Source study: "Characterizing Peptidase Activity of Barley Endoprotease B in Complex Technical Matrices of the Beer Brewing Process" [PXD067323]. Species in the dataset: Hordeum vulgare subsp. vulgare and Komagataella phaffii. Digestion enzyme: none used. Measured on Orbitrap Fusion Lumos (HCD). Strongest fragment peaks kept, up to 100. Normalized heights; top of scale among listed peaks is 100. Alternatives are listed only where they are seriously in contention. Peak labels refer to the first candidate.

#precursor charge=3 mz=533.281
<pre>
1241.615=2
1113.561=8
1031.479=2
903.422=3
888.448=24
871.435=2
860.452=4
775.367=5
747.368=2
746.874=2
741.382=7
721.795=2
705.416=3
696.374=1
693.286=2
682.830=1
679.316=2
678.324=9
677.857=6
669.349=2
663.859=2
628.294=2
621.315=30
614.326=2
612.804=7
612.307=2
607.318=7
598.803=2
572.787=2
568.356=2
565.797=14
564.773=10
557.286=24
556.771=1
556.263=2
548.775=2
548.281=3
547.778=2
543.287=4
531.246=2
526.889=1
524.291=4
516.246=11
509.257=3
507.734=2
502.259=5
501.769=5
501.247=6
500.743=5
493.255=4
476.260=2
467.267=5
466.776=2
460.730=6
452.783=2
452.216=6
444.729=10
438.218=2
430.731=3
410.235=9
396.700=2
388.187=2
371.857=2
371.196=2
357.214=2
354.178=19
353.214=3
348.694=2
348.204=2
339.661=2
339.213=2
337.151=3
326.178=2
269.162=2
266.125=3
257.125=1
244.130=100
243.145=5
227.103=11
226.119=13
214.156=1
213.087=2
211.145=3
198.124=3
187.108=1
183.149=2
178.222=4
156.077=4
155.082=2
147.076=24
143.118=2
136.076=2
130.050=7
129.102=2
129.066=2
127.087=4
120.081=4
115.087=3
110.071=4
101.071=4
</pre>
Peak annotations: 147.076 -> y1 | 244.130 -> y2 | 357.214 -> y3 | 211.145 -> b2 | 348.204 -> b3 | 476.260 -> b4 | 741.382 -> b6 | 371.196 -> b6^2 | 888.448 -> b7 | 444.729 -> b7^2 | 493.255 -> b8^2 | 1113.561 -> b9 | 557.286 -> b9^2 | 1241.615 -> b10 | 621.315 -> b10^2 | 677.857 -> b11^2 | 129.066 -> y1-H2O | 130.050 -> y1-NH3 | 226.119 -> y2-H2O | 227.103 -> y2-NH3 | 548.281 -> b9-H2O^2 | 548.775 -> b9-NH3^2 | 612.307 -> b10-H2O^2 | 612.804 -> b10-NH3^2 | 669.349 -> b11-NH3^2 | 183.149 -> a2 | 860.452 -> a7 | 257.125 -> internal QQ | 266.125 -> internal HQ | 354.178 -> internal PQQ | 501.247 -> internal QFPQ | 531.246 -> internal HQHQ | 628.294 -> internal PHQHQ | 775.367 -> internal PHQHQF | 101.071 -> imm. Q | 110.071 -> imm. H | 120.081 -> imm. F
Best candidate: LPHQHQFPQQLPQ (prob. 0.99)
Calculated monoisotopic mass: 1596.8161 Da
Matched intensity: 63%
Cleavages seen: 10 of 12
Protein's organism: Hordeum vulgare
Neutral mass: 1596.821 Da